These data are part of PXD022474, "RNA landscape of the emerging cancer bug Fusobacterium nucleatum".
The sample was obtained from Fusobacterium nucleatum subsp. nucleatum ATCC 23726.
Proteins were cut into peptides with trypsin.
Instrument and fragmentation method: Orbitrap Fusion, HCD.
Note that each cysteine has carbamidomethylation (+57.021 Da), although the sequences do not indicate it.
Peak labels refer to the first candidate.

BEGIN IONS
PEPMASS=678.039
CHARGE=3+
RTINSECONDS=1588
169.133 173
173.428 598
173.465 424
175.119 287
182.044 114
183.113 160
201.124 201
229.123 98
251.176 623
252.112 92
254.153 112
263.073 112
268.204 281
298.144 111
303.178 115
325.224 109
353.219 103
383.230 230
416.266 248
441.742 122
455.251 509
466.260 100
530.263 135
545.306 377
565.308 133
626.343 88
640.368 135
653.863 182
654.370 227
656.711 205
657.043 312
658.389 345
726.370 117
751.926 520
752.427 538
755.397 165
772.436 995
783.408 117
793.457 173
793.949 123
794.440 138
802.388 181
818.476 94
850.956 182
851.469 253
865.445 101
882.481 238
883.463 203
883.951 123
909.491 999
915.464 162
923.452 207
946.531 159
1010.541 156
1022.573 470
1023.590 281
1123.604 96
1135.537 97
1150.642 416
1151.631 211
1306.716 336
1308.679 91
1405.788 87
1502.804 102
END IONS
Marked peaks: 175.12 y1, 183.11 b3-H2O^2, 251.18 b2-NH3, 268.20 b2, 303.18 y2, 353.22 internal PVGV, 383.23 b3, 416.27 y3, 441.74 b8^2, 455.25 y7^2, 530.26 b4, 545.31 y4, 640.37 y5-H2O, 653.86 y11^2, 654.37 y11^2 iso1, 656.71 p-CH4SO^3, 657.04 p-CH4SO^3 iso1, 658.39 y5, 751.93 y13^2, 752.43 y13^2 iso1, 755.40 y6-NH3, 772.44 y6, 783.41 b7, 818.48 b8-CH4SO, 865.45 b8-NH3, 882.48 b8, 909.49 y7, 946.53 b9-CH4SO, 1010.54 b9, 1022.57 y8, 1123.60 b10, 1150.64 y9, 1306.72 y11, 1405.79 y12
Proposed sequence: [Delta:H(2)C(2)]-LKDM[Oxidation]PVGVQIHNIELQR 0.80
Precursor neutral mass: 2031.095 Da